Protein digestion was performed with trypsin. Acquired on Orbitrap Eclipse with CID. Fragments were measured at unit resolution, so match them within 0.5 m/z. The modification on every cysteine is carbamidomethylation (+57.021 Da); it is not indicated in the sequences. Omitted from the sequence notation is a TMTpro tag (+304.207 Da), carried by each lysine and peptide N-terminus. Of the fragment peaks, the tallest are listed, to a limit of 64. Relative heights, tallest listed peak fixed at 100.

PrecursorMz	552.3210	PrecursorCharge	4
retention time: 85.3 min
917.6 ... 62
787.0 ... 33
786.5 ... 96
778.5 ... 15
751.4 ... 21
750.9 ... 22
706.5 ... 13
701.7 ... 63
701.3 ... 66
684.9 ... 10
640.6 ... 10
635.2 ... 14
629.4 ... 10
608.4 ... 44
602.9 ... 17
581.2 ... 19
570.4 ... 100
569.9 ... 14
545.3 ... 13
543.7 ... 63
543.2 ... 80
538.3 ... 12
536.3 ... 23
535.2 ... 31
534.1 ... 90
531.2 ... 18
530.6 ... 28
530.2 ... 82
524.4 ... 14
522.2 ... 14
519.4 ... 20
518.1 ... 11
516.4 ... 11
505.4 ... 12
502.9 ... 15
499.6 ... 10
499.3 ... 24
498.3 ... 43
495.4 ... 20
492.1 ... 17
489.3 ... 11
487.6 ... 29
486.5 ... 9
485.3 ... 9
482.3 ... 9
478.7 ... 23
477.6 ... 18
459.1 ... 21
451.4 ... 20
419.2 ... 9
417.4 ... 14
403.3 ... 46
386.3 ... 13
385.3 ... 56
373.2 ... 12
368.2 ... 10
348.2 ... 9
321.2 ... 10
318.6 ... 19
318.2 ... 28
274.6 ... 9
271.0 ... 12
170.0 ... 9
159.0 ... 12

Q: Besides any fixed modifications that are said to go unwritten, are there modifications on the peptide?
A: No modification to report.

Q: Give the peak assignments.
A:
m/z 385.3: y3 +PLR
m/z 498.3: y4 +L
m/z 706.5: y6 +AH
m/z 403.3: y7++ +V
m/z 495.4: b6++
m/z 608.4: b8++ +LL
m/z 701.3: b10++ +AD
m/z 750.9: b11++ +V
m/z 786.5: b12++ +A
m/z 570.4: b13+++ +H
m/z 635.2: y5 or b9-H2O++
m/z 386.3: y3 13C

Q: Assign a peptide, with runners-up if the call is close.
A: DRDGQLLLADVAHLPLR
P(correct): 99%